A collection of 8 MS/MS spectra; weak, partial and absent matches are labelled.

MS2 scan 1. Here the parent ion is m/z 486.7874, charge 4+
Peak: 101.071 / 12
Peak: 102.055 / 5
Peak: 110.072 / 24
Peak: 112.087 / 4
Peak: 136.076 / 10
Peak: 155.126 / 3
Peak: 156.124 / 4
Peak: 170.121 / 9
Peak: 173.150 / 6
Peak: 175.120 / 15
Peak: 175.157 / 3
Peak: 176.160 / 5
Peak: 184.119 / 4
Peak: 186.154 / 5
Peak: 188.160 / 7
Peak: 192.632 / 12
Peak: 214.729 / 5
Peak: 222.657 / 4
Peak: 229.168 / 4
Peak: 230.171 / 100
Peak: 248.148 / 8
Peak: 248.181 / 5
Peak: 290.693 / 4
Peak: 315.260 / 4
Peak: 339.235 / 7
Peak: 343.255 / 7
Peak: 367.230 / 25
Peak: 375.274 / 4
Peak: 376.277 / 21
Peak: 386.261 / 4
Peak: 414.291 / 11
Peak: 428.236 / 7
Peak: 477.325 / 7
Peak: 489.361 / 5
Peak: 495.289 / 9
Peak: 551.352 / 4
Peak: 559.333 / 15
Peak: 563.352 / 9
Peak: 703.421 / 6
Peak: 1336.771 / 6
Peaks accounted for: 230.171 cleaved tag, 367.230 b(1), 110.072 imm(H), 376.277 y(1), 101.071 imm(Q), 495.289 b(2), 248.148 b(2)++, 339.235 a(1), 1336.771 y(8), 102.055 imm(E), 489.361 y(2), 184.119 b(1)++
Assignment: [TMT6plex]-HQIGSGK[TMT6plex]C[Carbamidomethyl]EIK[TMT6plex]
Certainty: confident, 99%
Elemental formula: C76[13C]12H149N20[15N]3O23S
Matched intensity: 55%

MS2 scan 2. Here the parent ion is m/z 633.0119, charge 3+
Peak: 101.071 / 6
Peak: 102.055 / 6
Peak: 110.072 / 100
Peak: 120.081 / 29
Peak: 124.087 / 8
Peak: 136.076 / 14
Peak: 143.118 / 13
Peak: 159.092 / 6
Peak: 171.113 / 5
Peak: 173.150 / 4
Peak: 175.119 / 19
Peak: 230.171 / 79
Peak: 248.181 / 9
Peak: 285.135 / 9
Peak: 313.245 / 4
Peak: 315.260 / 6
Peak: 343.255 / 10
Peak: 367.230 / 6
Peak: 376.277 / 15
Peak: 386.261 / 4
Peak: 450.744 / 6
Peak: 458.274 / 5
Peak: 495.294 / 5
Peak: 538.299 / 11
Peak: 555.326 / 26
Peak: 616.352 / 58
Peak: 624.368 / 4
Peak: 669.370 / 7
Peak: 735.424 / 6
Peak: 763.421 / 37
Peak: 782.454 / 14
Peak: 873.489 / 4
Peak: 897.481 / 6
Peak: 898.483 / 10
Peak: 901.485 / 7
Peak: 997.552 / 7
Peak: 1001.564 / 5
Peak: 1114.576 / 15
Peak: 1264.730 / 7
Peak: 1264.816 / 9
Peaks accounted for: 110.072 imm(H), 230.171 cleaved tag, 616.352 b(4), 763.421 b(5), 120.081 imm(F), 555.326 y(5), 175.119 y(1), 1114.576 b(8), 782.454 y(7), 538.299 y(5)-NH3, 898.483 y(8) iso1, 343.255 b(1), 285.135 internal FH, 669.370 y(6), 897.481 y(8), 735.424 a(5), 315.260 a(1), 450.744 b(6)++, 458.274 y(4)
Assignment: [TMT6plex]-ISADFHVDLNPPSVR with an M+1 precursor
Certainty: confident, 99%
Elemental formula: C82[13C]4H135N22[15N]O25
Matched intensity: 76%

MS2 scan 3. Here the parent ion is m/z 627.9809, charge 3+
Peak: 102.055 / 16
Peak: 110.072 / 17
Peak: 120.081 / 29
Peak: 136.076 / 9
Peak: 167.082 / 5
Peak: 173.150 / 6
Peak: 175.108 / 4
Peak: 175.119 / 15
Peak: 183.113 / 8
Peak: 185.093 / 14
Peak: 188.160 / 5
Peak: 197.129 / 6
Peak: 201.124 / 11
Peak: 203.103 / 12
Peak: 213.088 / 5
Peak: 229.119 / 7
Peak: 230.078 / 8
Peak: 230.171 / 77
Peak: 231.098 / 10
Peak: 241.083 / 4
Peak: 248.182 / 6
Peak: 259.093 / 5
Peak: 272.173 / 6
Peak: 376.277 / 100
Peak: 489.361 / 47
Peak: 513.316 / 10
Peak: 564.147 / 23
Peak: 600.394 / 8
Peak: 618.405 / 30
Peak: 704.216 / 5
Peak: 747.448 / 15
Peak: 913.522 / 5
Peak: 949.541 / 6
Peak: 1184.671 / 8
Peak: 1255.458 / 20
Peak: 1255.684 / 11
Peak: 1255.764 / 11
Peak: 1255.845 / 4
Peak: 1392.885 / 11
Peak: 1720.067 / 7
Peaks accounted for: 376.277 y(1), 230.171 cleaved tag, 489.361 y(2), 618.405 y(3), 120.081 imm(F), 102.055 imm(E), 747.448 y(4), 185.093 internal TT-H2O, 203.103 internal TT, 201.124 a(2), 231.098 internal TE, 230.078 internal DN, 600.394 y(3)-H2O, 229.119 b(2), 949.541 y(6), 259.093 internal EE, 213.088 internal TE-H2O, 241.083 internal EE-H2O, 175.108 internal TT-CO
Assignment: IDNDGDGFVTTEELK[TMT6plex]
Certainty: fairly confident, 90%
Elemental formula: C78[13C]4H129N18[15N]O31
Matched intensity: 68%

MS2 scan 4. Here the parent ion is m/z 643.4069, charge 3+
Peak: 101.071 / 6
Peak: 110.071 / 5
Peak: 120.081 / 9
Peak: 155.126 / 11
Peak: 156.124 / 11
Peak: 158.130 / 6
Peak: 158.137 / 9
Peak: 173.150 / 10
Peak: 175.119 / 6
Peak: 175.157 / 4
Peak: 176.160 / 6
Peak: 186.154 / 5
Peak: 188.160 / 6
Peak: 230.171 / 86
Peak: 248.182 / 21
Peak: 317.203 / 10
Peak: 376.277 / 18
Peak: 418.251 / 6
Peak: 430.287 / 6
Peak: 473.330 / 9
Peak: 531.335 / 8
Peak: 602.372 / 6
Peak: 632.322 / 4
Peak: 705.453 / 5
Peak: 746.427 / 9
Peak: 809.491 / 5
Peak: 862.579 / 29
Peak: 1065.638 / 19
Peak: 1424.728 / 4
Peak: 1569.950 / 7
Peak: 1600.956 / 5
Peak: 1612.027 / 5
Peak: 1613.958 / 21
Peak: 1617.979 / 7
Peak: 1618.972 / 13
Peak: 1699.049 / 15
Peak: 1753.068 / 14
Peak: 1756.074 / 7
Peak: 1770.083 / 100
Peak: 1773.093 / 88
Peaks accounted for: 230.171 cleaved tag, 862.579 y(3), 1065.638 b(5), 376.277 y(1), 317.203 b(1), 430.287 b(2)
Assignment: [TMT6plex]-SLYK[TMT6plex]DK[TMT6plex]EK[TMT6plex] with an M+1 precursor
Certainty: tentative, 60%

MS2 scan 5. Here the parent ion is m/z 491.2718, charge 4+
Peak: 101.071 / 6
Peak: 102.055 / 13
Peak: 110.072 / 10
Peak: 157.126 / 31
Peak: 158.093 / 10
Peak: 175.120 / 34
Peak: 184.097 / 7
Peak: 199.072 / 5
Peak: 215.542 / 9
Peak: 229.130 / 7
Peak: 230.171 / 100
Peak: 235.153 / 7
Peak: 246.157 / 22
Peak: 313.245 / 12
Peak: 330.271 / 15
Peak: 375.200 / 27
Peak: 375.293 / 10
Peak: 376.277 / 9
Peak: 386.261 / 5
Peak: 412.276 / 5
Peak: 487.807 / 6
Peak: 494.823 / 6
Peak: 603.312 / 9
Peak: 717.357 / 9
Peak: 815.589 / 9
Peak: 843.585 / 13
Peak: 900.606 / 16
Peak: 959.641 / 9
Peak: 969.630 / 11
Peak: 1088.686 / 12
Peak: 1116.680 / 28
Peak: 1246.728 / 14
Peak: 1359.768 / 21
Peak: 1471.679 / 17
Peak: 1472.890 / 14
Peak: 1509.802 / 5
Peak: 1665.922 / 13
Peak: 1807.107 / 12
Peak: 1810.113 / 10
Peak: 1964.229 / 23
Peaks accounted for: 230.171 cleaved tag, 175.120 y(1), 1116.680 b(6), 375.200 y(3), 246.157 y(2), 1359.768 b(8), 900.606 b(4), 330.271 a(1), 843.585 b(3), 102.055 imm(E), 1088.686 a(6), 969.630 b(5)-H2O, 158.093 y(1)-NH3, 717.357 y(6), 603.312 y(5), 815.589 a(3), 235.153 b(2)-NH3++, 229.130 y(2)-NH3, 101.071 imm(Q)
Assignment: K[TMT6plex]QK[TMT6plex]GSEENLDEAR
Certainty: leaning, 75%
Not ruled out: [TMT6plex]-KQK[TMT6plex]GSEENLDEAR (doubtful, 20%)

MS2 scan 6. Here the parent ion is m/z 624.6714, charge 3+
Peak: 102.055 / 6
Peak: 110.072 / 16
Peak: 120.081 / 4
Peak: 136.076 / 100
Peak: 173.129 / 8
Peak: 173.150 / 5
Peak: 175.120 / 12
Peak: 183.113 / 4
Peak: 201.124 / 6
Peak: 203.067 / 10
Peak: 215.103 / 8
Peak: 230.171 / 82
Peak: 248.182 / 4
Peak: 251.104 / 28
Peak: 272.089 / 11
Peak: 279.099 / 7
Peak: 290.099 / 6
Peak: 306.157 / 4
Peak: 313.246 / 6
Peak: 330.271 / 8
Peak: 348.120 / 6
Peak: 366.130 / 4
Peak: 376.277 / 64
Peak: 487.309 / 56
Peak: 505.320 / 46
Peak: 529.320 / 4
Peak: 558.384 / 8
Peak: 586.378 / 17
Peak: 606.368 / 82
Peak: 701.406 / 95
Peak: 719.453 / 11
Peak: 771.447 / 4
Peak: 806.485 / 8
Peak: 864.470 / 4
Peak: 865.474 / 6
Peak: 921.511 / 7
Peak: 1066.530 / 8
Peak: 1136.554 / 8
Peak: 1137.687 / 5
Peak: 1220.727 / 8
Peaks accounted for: 136.076 imm(Y), 701.406 b(4), 230.171 cleaved tag, 606.368 y(3), 376.277 y(1), 487.309 b(2), 505.320 y(2), 251.104 internal YS, 586.378 b(3), 719.453 y(4), 272.089 internal SDS-H2O, 203.067 internal SD, 1066.530 b(7), 806.485 y(5), 173.129 internal SL-CO, 215.103 internal VD, 330.271 a(1), 558.384 a(3), 279.099 internal DY, 921.511 y(6), 102.055 imm(E), 201.124 internal SL, 290.099 internal SDS, 348.120 internal DYS-H2O, 183.113 internal SL-H2O, 864.470 b(5), 366.130 internal DYS
Assignment: K[TMT6plex]EVDYSDSLTEK[TMT6plex]
Certainty: fairly confident, 95%
Elemental formula: C76[13C]8H136N16[15N]2O29
Matched intensity: 89%

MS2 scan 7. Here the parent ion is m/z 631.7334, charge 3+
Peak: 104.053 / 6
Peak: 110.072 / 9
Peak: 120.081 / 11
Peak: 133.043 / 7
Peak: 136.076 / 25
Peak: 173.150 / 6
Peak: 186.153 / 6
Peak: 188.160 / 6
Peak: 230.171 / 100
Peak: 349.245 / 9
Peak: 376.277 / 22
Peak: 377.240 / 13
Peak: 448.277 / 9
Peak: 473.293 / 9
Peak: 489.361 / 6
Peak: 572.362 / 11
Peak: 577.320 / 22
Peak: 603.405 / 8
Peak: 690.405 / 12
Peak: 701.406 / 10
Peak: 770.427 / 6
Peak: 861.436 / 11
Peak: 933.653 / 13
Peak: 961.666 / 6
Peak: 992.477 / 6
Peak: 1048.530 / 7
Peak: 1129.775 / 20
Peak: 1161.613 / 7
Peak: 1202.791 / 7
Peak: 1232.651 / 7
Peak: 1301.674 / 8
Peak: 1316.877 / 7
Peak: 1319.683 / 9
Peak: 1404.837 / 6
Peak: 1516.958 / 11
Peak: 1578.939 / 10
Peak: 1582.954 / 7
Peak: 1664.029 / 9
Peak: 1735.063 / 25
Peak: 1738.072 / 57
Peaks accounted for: 230.171 cleaved tag, 376.277 y(1), 577.320 b(3), 377.240 b(1), 690.405 b(4), 120.081 imm(F), 448.277 b(2), 349.245 a(1), 603.405 y(3), 1202.791 y(6), 489.361 y(2)
Assignment: [TMT6plex]-FAEIIEK[TMT6plex]NLK[TMT6plex] with an M+1 precursor
Certainty: confident, 99%
Elemental formula: C80[13C]12H153N16[15N]3O22
Matched intensity: 40%

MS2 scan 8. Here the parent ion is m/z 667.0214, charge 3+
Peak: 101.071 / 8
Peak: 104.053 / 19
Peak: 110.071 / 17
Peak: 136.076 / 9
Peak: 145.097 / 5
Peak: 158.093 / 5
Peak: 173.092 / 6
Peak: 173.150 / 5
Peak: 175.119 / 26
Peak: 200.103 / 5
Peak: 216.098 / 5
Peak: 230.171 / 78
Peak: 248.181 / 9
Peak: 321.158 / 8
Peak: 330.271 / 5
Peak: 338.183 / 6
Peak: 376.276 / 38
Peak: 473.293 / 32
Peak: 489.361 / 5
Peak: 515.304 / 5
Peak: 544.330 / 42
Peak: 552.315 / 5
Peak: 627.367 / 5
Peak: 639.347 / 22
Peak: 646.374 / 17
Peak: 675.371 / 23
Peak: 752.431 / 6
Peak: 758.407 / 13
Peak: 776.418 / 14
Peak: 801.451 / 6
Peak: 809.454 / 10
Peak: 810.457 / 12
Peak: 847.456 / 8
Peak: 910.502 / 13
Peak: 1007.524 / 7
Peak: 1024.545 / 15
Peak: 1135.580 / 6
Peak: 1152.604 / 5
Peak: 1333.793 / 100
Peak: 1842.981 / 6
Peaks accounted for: 230.171 cleaved tag, 544.330 b(3), 473.293 b(2), 175.119 y(1), 675.371 b(4), 639.347 y(5), 104.053 imm(M), 1024.545 y(9), 776.418 b(5), 758.407 b(5)-H2O, 910.502 y(8), 809.454 y(7), 136.076 imm(Y), 321.158 y(2)-NH3, 101.071 imm(Q), 847.456 b(6), 1007.524 y(9)-NH3, 1135.580 y(10)-NH3, 173.092 internal TA, 752.431 y(6), 338.183 y(2), 200.103 internal AQ, 216.098 internal NT, 1152.604 y(10), 145.097 internal TA-CO, 330.271 a(1), 552.315 y(4), 158.093 y(1)-NH3
Assignment: K[TMT6plex]DAMTAQNTGISTLYR
Certainty: leaning, 80%
Not ruled out: [TMT6plex]-KDAMTAQNTGISTLYR (doubtful, 20%)

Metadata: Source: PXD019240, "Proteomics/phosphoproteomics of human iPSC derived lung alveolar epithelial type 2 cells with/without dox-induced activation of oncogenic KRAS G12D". Species: Homo sapiens. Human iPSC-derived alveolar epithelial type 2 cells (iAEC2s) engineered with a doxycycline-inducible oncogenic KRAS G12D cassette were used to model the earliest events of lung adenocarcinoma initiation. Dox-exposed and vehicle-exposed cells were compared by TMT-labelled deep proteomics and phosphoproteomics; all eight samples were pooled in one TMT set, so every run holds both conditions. Proteins were cut into peptides with trypsin. Source instrument: Q Exactive HF-X. Note that fragments of known charge are reported as if singly charged.